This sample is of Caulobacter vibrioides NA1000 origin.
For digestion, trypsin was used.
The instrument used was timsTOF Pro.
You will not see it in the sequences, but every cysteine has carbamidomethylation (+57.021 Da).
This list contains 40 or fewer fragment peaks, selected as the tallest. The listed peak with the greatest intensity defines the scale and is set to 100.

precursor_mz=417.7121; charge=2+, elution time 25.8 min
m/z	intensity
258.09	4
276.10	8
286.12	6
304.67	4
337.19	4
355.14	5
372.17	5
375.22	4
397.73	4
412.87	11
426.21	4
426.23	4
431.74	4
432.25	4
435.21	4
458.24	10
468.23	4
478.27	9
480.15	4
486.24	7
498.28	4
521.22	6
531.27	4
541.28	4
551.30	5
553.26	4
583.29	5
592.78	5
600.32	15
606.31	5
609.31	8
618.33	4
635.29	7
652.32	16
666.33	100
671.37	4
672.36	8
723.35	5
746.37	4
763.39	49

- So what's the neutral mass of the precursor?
  833.410 Da, calculated as (m/z − 1.00728) × 2.

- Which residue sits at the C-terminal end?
  Residue: lysine (K).

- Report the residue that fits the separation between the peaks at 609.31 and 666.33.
  The distance between the peaks is 57.02, which fits the residue mass of glycine (G), 57.02.

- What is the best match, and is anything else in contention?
  APGMSLMK - very high

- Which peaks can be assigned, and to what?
  - 478.27: y4
- 609.31: y5
- 666.33: y6
- 763.39: y7
- 746.37: y7-NH3
- 276.10: GMS internal
- 486.24: PGMSL internal

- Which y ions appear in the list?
  y4, y5, y6 and y7.

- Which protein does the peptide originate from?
  Quinol cytochrome oxidase polypeptide I (qoxB, A0A0H3C8Y3), residues 225 to 232.